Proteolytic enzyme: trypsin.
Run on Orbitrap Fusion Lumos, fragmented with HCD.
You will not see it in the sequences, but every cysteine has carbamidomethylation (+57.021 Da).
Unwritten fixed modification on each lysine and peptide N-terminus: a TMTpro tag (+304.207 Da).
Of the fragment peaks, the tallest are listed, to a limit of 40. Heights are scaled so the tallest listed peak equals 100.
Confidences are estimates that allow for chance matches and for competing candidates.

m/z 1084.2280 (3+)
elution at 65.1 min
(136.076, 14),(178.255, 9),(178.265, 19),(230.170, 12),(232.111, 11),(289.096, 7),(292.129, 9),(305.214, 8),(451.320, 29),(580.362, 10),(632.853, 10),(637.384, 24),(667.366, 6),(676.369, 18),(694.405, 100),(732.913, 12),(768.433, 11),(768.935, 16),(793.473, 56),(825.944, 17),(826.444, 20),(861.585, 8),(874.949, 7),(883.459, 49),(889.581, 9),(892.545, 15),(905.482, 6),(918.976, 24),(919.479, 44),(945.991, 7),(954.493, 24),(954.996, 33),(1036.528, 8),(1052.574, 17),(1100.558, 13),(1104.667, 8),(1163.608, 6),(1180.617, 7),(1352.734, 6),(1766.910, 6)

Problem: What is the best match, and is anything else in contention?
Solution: {"RTLTISQCSLADDAAYQCVVGGEK": 0.99}

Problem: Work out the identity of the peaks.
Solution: Imm-Y = 136.076, internal-QC = 289.096, internal-YQ = 292.129, whole tag = 305.214, y1 = 451.320, y2 = 580.362, b8^2+ = 632.853, y3 = 637.384, b9-H2O^2+ = 667.366, b9^2+ = 676.369, y4 = 694.405, b10^2+ = 732.913, b11^2+ = 768.433, b11^2+ isotope = 768.935, y5 = 793.473, b12^2+ = 825.944, b12^2+ isotope = 826.444, a5 = 861.585, b13-NH3^2+ = 874.949, b13^2+ = 883.459, b5 = 889.581, y6 = 892.545, b14^2+ = 918.976, b14^2+ isotope = 919.479, b15^2+ = 954.493, b15^2+ isotope = 954.996, y7 = 1052.574, b7 = 1104.667, y8-NH3 = 1163.608

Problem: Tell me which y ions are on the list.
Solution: y1, y2, y3, y4, y5, y6 and y7.

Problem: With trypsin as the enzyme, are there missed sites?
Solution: Uncut after R1; total 1.

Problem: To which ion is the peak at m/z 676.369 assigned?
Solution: m/z 676.369 is identified as b9^2+, representing the first 9 residues (RTLTISQCS), charge 2+.